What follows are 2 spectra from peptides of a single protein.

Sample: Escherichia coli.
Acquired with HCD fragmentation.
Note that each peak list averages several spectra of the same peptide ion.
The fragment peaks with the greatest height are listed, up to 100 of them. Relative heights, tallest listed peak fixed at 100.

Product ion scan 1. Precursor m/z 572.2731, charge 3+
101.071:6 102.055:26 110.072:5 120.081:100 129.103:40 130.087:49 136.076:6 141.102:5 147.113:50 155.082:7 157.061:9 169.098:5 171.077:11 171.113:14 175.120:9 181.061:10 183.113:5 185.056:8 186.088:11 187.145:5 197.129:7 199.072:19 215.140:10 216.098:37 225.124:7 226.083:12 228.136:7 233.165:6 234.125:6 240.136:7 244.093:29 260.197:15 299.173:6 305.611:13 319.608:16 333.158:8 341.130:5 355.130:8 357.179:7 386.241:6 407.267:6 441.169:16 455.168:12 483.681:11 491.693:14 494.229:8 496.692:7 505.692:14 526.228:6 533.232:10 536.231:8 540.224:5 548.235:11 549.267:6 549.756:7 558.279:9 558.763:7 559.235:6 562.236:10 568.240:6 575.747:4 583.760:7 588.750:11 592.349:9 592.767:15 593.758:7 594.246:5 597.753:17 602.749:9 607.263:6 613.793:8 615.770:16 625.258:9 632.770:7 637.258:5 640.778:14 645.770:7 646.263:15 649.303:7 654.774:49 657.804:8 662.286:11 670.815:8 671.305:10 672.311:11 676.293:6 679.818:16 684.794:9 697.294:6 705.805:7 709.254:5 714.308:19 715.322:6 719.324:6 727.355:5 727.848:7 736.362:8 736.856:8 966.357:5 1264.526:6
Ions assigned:
102.055: imm E
120.081: imm F
129.103: y1-H2O
130.087: y1-NH3
147.113: y1
216.098: a2
226.083: b2-H2O
244.093: b2
260.197: y2
299.173: int LAN
333.158: int ANF
357.179: b3
407.267: y3
592.349: y5
613.793: y11-H2O²⁺
670.815: y12-H2O²⁺
671.305: y12-NH3²⁺
679.818: y12²⁺
709.254: b6
727.355: y13-H2O²⁺
727.848: y13-NH3²⁺
736.362: y13²⁺
736.856: y13²⁺ isotope
Assignment: NELNEAAETLANFLK and a potassium ion in place of a proton (+37.956 Da), position not fixed by the fragments
Confidence in the match: 0.99
Alternatives: nothing close

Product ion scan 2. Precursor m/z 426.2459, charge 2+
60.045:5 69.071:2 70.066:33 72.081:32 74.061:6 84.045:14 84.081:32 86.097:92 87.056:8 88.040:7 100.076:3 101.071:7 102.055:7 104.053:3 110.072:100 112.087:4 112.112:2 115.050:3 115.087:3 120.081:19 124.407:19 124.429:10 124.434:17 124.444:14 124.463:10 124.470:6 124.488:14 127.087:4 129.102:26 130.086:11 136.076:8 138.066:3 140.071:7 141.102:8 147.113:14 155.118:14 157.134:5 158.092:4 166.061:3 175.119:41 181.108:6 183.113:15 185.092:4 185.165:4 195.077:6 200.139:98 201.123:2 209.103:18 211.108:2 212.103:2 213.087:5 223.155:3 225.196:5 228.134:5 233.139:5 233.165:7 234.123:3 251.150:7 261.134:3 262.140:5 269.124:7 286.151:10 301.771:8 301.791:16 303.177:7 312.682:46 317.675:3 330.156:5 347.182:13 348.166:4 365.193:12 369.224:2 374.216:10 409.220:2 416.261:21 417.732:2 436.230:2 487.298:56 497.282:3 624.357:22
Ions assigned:
84.045: imm Q-NH3
86.097: imm L/I
87.056: a1
101.071: imm Q
110.072: imm H
112.087: imm R-NH3
158.092: y1-NH3
175.119: y1
181.108: int HA-CO
200.139: a2
209.103: int HA
211.108: b2-NH3
223.155: int IH-CO
228.134: b2
251.150: int IH
286.151: y2-NH3
303.177: y2
312.682: y5²⁺
347.182: b3-H2O
348.166: b3-NH3
365.193: b3
369.224: y6²⁺
416.261: y3
417.732: prec-NH3²⁺
436.230: b4
487.298: y4
624.357: y5
Assignment: NIHAIQR
Confidence in the match: 0.99
Alternatives: nothing close

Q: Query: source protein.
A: Phosphoheptose isomerase (gmhA, P63224).

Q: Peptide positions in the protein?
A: NELNEAAETLANFLK (8-22), NIHAIQR (26-32).

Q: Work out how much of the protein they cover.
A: Covered residues: 22/192 (11%).